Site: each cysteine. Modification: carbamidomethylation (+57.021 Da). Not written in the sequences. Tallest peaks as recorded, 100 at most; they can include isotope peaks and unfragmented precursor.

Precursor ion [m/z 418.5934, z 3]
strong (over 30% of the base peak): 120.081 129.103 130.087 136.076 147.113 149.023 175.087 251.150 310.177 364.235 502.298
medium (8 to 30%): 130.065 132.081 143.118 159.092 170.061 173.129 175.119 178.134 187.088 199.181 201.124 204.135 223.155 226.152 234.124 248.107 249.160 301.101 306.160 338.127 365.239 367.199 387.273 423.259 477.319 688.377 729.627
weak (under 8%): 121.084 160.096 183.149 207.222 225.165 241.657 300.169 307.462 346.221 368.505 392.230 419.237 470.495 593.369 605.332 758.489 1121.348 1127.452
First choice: LHIIPSGILYK
Confidence in the match: 0.99
Mods: none
Formula: C61H100N14O14
Mass error: +3.2 ppm
Matched intensity: 44%
Bonds covered: 7 of 10
Residues whose order the peaks leave open: L1-H2, P5-S6, G7-I8
Annotated peaks: 129.103 y1-18; 130.087 y1-17; 136.076 imm(Y); 147.113 y1; 223.155 a2; 251.150 b2; 310.177 y2; 346.221 b3-18; 364.235 b3; 365.239 b3 isotope; 423.259 y3; 477.319 b4; 593.369 y5

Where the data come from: Conditions of this sample: organism: Clostridium kluyveri-dominated enrichment culture; material: cell pellet; medium: mineral medium. Proteins were proteolysed with trypsin. The mass spectrometer used was Q Exactive, with HCD as the fragmentation method.